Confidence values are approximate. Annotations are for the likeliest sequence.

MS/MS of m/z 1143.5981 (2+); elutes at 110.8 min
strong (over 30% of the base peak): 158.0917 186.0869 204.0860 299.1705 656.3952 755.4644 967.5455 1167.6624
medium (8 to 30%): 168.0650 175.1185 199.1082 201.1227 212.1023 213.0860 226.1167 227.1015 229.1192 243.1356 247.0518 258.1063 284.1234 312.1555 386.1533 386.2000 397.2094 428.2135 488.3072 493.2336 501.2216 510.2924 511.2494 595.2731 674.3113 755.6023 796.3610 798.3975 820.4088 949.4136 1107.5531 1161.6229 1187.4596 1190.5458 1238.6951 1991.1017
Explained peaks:
  158.0917 a2
  186.0869 b2
  201.1227 int(SL)
  213.0860 int(PD)
  229.1192 int(EV)
  243.1356 int(IE)
  258.1063 int(QE)
  284.1234 int(PAD)
  299.1705 b3
  312.1555 int(PDV)
  397.2094 int(PADL)
  428.2135 b4
  488.3072 y4
  510.2924 int(PADLL)
  511.2494 b5-H2O
  595.2731 int(PDVPAD)
  656.3952 y6
  674.3113 b6-H2O
  755.4644 y7
  967.5455 y9
  1167.6624 y11
  1238.6951 y12
Candidate: (cam)-GAIETYQEVASLPDVPADLLK
Chance of being right: 0.75
Neutral mass: 2285.182 Da

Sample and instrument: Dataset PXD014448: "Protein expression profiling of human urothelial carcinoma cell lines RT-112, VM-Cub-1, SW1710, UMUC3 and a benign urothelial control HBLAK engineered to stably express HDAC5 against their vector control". This one is from Homo sapiens. Sample conditions: strain: HBLAK; material: cultured cells; genotype: empty vector control; health: benign urothelial; medium: CnT-Prime epithelial culture medium. Proteins were subjected to digestion with trypsin. MS2 spectra: HCD, acquired on Q Exactive.